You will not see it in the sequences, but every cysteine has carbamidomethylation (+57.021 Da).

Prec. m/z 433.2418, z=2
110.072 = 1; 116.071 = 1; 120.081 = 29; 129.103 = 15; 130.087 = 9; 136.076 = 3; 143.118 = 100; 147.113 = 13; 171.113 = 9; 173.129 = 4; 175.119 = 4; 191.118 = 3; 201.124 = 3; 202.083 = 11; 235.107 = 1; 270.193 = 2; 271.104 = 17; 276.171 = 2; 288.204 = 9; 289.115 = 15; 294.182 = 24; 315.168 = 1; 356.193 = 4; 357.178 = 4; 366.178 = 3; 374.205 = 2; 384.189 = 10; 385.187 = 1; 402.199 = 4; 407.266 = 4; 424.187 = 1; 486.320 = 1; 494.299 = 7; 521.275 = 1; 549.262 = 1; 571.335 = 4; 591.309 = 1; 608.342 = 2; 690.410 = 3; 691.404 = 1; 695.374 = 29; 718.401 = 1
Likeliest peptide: GISNSLFK (confident)
Mods: none
Theoretical neutral mass: 864.4705 Da
Share of listed intensity explained: 83%
Bonds covered: 6 of 7
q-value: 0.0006
Protein match: threonine--tRNA ligase (NCU02380, V5IKE8)
Taxon: Neurospora crassa
Order not fixed by the main ion series: G1-I2
Assignments:
- 120.081: imm F
- 129.103: y1-18
- 130.087: y1-17
- 143.118: a2
- 147.113: y1
- 171.113: b2
- 173.129: internal IS-28
- 201.124: internal IS
- 202.083: internal SN
- 271.104: internal SNS-18
- 276.171: y2-18
- 289.115: internal SNS
- 294.182: y2
- 315.168: internal ISN
- 402.199: internal ISNS
- 407.266: y3
- 494.299: y4
- 591.309: y5-17
- 608.342: y5
- 695.374: y6

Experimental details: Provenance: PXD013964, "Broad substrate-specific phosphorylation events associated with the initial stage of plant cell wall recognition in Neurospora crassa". The specimen is from Neurospora crassa. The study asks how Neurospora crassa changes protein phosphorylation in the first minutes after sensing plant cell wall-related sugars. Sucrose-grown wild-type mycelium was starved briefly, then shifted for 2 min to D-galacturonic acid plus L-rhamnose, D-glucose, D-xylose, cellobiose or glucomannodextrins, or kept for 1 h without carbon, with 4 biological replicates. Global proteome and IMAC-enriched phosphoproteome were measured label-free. Sample details: strain: FGSC 2489; genotype: wild type; medium: Vogel's salts, pre-grown on 2% sucrose; treatment: cellobiose; dose: 0.5%; time: 2 minute. The proteins underwent trypsin digestion. Spectrometer: Q Exactive.